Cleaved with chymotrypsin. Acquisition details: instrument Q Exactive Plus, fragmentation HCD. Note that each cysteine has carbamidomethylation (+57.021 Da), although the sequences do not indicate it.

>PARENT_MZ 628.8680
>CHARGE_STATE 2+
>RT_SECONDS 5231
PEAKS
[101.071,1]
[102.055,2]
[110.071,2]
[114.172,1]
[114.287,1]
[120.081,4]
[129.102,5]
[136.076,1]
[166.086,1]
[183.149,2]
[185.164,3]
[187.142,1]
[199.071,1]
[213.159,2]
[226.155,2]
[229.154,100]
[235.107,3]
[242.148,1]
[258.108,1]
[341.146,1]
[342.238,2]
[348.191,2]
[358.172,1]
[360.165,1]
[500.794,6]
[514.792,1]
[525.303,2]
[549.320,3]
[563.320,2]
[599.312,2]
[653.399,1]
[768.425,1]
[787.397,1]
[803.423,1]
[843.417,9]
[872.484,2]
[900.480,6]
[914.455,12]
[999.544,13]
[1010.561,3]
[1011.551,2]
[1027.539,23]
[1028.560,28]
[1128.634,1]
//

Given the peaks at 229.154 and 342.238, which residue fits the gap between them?
The residue matching the gap of 113.084 is leucine or isoleucine (L/I), residue mass 113.084.

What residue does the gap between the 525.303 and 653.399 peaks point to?
The residue mass of lysine (K) is 128.095, which matches the gap of 128.096.

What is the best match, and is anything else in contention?
- KPGLEKDFLPL, 99%

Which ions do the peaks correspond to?
y2 (229.15) | y3 (342.24) | y10 (1128.63) | b2 (226.16) | b5 (525.30) | b6 (653.40) | b7 (768.43) | b9++ (514.79) | b10++ (563.32) | b9-H2O (1010.56) | b9-NH3 (1011.55) | immonium E (102.06) | immonium F (120.08)